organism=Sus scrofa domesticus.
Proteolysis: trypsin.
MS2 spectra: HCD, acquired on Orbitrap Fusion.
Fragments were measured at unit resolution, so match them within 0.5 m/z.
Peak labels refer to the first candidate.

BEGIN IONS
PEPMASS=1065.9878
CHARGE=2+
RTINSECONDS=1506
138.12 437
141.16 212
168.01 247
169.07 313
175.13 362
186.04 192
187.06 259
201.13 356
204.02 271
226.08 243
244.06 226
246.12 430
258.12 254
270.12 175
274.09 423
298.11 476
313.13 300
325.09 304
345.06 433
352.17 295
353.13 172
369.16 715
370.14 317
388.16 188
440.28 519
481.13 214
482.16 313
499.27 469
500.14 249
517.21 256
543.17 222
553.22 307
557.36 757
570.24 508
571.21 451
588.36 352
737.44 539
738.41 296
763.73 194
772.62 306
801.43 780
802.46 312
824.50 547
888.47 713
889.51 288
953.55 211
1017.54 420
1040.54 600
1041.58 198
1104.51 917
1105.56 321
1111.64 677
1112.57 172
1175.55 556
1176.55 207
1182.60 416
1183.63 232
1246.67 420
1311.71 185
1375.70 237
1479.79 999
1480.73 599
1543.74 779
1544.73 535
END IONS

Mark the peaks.
175.13	y1 +R
246.12	y2 +A
557.36	y5 +PTL
801.43	y7 +PM[Oxidation]
888.47	y8 +S
1017.54	y9 +E
1104.51	y10 +S
1175.55	y11 +A
1246.67	y12 +A
1375.70	y13 +E
1543.74	y15 +PA
772.62	y15^2
244.06	b2 +EN
388.16	b4 +SG
517.21	b5 +E
226.08	b2-H2O
313.13	b3-H2O
499.27	b5-H2O
570.24	b6-H2O
588.36	y11^2 or b6
802.46	y7+i
889.51	y8+i
1105.56	y10+i
1176.55	y11+i
1544.73	y15+i

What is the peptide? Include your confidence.
ENSGEAPAEAASESPM[Oxidation]PTLAR
Probability: 99%

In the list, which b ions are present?
b2, b4 and b5.

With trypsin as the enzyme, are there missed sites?
Zero.